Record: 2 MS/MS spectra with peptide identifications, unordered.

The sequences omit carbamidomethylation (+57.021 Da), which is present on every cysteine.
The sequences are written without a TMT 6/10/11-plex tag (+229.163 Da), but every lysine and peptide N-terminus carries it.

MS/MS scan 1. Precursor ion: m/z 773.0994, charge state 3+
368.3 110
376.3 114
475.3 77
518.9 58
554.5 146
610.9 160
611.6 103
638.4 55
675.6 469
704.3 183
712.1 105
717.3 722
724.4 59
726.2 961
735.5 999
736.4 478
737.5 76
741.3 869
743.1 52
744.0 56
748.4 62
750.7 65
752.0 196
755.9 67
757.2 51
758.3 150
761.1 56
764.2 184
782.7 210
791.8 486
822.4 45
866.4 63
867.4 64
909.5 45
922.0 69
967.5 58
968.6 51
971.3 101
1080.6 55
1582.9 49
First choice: REFLFNAIETMPYVK with an M+1 precursor
Assignment confidence: 99%
Monoisotopic mass: 2315.2754 Da
Identified fragments: {"y1": 376.3, "y2": 475.3, "y3": 638.4, "y4": 735.5, "y4 2+": 368.3, "y5": 866.4, "y6": 967.5, "b6 2+": 518.9, "b7 2+": 554.5, "b8 2+": 610.9, "b9 2+": 675.6, "b10 2+": 726.2, "b11 2+": 791.8, "b13 2+": 922.0, "b14 2+": 971.3, "b4-NH3": 758.3, "b11-H2O 2+": 782.7, "y4 13C": 736.4}

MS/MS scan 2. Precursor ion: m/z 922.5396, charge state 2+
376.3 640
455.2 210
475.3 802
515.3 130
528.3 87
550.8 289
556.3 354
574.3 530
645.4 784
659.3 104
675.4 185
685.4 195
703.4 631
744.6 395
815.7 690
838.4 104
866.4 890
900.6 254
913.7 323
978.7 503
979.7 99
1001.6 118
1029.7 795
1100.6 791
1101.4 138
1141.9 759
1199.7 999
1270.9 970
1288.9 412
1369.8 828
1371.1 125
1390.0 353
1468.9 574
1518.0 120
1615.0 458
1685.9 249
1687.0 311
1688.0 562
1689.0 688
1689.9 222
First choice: PQTFYYAVAVVK
Assignment confidence: 99%
Monoisotopic mass: 1843.0650 Da | Mass error: -0.2 ppm | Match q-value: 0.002
Identified fragments: {"y1": 376.3, "y2": 475.3, "y3": 574.3, "y4": 645.4, "y5": 744.6, "y6": 815.7, "y7": 978.7, "y8": 1141.9, "y9": 1288.9, "y10": 1390.0, "y11": 1518.0, "b2": 455.2, "b3": 556.3, "b4": 703.4, "b5": 866.4, "b6": 1029.7, "b7": 1100.6, "b8": 1199.7, "b9": 1270.9, "b10": 1369.8, "b11": 1468.9, "b4-H2O": 685.4, "a3": 528.3, "a4": 675.4, "a5": 838.4, "a6": 1001.6, "parent-H2O 2+": 913.7, "y7 13C": 979.7, "b7 13C": 1101.4}

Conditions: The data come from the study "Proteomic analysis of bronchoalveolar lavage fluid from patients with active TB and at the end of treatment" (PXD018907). Species sampled: Homo sapiens. BALF supernatant filtered, concentrated, albumin/IgG depleted, acetone precipitated, FASP trypsin digestion, TMT 10-plex labelling, pooled, C18 StageTip high-pH fractionation (10 fractions); nanoLC C18, Orbitrap Fusion Lumos, positive DDA SPS-MS3. Sample conditions: material: bronchoalveolar lavage fluid supernatant; mixed groups: active TB pretreatment and end of treatment in one TMT set; extract: albumin and IgG depleted, C18 StageTip fractionated peptides; fraction: fraction 9. Enzymatic digestion was performed using trypsin. Instrument = Orbitrap Fusion Lumos; fragmentation = CID. Fragment m/z values are accurate only to about 0.5.